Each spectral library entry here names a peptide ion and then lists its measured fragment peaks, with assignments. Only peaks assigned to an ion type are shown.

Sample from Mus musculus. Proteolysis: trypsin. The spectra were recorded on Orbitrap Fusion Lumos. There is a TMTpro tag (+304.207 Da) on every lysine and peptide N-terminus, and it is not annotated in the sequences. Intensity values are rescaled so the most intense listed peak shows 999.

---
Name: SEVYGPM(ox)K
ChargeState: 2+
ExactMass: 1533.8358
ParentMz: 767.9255
x: [136.075,305.214,364.251,392.246,451.320,493.294,503.280,521.289,534.358,592.362,620.357,631.409,688.431,695.407,752.428,755.425,783.420,840.441,851.493,915.491,937.489,950.562,1020.531,1079.601]
ab: [207,382,56,274,638,198,68,926,72,392,874,524,999,176,270,401,689,504,595,142,55,141,78,60]
annotation: ["immonium Y","whole tag","a1","b1","y1","a2","b2-18","b2","y2-64","a3","b3","y3-64","y4-64","y3","y4","a4","b4","b5","y5-64","y5","b6","y6-64","b7-64","y7-64"]
Chance of being right: 99%